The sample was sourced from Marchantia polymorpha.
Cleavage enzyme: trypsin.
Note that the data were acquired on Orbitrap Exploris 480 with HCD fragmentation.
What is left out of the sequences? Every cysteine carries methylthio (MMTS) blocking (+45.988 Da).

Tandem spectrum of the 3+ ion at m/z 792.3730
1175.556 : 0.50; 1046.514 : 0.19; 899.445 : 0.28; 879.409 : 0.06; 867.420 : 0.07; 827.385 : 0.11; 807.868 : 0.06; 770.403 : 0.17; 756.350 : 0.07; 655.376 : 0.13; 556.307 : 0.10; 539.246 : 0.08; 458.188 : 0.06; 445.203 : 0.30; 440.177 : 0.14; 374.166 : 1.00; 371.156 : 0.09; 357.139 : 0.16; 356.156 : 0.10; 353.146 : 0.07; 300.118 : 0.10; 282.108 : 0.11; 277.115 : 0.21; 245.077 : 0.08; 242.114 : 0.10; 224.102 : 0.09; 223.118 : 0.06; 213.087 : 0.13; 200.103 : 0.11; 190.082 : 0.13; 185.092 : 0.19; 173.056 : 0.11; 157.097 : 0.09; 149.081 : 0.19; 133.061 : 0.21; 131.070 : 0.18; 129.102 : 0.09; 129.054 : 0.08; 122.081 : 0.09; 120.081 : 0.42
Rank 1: KPTSAAVDEFEPDSASVAQAPSGN - 0.90
PTMs: none
Elemental formula: C100H155N27O40
Mass error: +2.0 ppm
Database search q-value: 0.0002
Specificity: one end was not made by the enzyme
Residues the ladder does not order: K1-A6, P12-Q19
Peak annotations: 120.081: immonium F | 133.061: y1 | 157.097: int PS-CO | 173.056: y2-NH3 | 185.092: int PS | 190.082: y2 | 200.103: int AQ | 213.087: int PD | 224.102: int PSG-H2O | 242.114: int PSG | 245.077: int DE | 277.115: y3 | 282.108: int PDS-H2O | 300.118: int PDS | 356.156: y4-H2O | 357.139: y4-NH3 | 371.156: int PDSA | 374.166: y4 | 445.203: y5 | 458.188: int PDSAS | 556.307: b6 | 655.376: b7 | 770.403: b8 | 807.868: b16-H2O++ | 899.445: b9 | 1046.514: b10 | 1175.556: b11